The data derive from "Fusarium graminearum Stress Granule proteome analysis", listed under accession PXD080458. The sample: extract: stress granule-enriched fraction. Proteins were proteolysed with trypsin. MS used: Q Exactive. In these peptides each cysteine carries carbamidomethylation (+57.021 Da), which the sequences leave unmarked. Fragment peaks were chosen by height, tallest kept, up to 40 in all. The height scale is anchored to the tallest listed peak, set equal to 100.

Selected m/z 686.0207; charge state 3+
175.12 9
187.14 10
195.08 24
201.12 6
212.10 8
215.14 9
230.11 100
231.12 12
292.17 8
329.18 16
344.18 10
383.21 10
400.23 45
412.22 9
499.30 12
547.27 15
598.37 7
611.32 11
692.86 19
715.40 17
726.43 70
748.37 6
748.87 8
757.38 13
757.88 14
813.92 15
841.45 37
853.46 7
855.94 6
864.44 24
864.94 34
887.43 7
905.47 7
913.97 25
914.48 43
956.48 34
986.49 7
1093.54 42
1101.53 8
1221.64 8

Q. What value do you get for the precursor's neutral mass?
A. From (m/z − 1.00728) × 3 we get 2055.040 Da.

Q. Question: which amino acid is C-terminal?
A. Arginine (R)

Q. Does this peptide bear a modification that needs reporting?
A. Yes, it is modified: deamidation on N11.

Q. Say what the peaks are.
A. y1 (175.12) | int(TI-CO) (187.14) | int(VT) (201.12) | b2-H2O (212.10) | int(TI) (215.14) | b2 (230.11) | int(YK) (292.17) | b3 (329.18) | int(TIE) (344.18) | y3-NH3 (383.21) | y3 (400.23) | b4-H2O (412.22) | y4 (499.30) | y10^2+ (547.27) | y5 (598.37) | y11^2+ (611.32) | y12^2+ (692.86) | y7 (726.43) | y13-H2O^2+ (748.37) | y13-H2O^2+ iso1 (748.87) | y13^2+ (757.38) | y13^2+ iso1 (757.88) | y14^2+ (813.92) | y8 (841.45) | y15^2+ (864.44) | y15^2+ iso1 (864.94) | y16-NH3^2+ (905.47) | y16^2+ (913.97) | y16^2+ iso1 (914.48) | y9 (956.48) | y10 (1093.54) | y11 (1221.64)

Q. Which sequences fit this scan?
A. TQVTIEYKHDN[Deamidated]GAVVPQR (99%)

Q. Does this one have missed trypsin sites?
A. The missed-cleavage count is 1, with no cut after K8.